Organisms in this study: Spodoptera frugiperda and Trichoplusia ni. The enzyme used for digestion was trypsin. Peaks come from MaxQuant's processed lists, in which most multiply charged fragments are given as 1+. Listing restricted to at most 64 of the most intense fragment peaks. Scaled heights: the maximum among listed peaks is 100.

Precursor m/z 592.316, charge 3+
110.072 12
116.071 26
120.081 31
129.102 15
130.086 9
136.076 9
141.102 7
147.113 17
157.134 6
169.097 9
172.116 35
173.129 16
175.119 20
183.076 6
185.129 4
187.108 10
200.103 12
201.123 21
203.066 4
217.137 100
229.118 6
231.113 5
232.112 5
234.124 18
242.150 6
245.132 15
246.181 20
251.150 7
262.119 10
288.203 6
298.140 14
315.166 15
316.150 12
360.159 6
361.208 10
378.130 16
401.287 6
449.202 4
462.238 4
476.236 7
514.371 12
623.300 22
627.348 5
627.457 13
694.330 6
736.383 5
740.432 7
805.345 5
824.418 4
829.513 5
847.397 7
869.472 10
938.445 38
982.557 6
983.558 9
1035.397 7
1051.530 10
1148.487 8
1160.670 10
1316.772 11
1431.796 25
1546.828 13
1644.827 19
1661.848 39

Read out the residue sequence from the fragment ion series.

The precursor, m/z 592.316 with charge state 3+, has neutral mass 1773.926 Da.

y ions, from the C-terminus, starting at water plus a proton (19.018):
y1 175.119: +156.101 = R
y2 288.203: +113.084 = L/I
y3 401.287: +113.084 = L/I
y4 514.371: +113.084 = L/I
y5 627.457: +113.086 = L/I
y7 829.513: +202.056 = tentatively D + S, order unknown
y? 1160.670: +331.157 = a stretch of undetermined residues
y? 1316.772: +156.102 = R
y? 1431.796: +115.024 = D
y? 1546.828: +115.032 = D
y? 1661.848: +115.020 = perhaps D
Taking the last y ion from MH+ leaves 113.09 = L/I

b-ion ladder, read starting at the N-terminus, from a single proton (1.007):
b2 229.118: +228.111 = tentatively D + L/I, or E + V, or M + P, order unknown
b? 1148.487: +919.369 = a stretch of undetermined residues

Reading, N- to C-terminus: L[115.020 Da]DDR[331.157 Da][202.056 Da]LLLLR (unresolved stretches are given as masses). Mass does not tell L from I, so L stands for either.

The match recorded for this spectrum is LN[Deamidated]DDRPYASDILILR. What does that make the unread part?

115.020: N[Deamidated], 115.027 by calculation
331.157: PYA, 331.153 by calculation
202.056: SD, 202.059 by calculation
Whole peptide: calculated 1773.926 Da, measured 1773.926.

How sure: 98%
Identified fragments: 136.076 Imm-Y, 175.119 y(1), 201.123 a(2), 229.118 b(2), 288.203 y(2), 316.150 a(3), 401.287 y(3), 514.371 y(4), 627.457 y(5), 829.513 y(7), 1148.487 b(10), 1160.670 y(10), 1316.772 y(11), 1431.796 y(12), 1546.828 y(13), 1644.827 y(14)-NH3, 1661.848 y(14)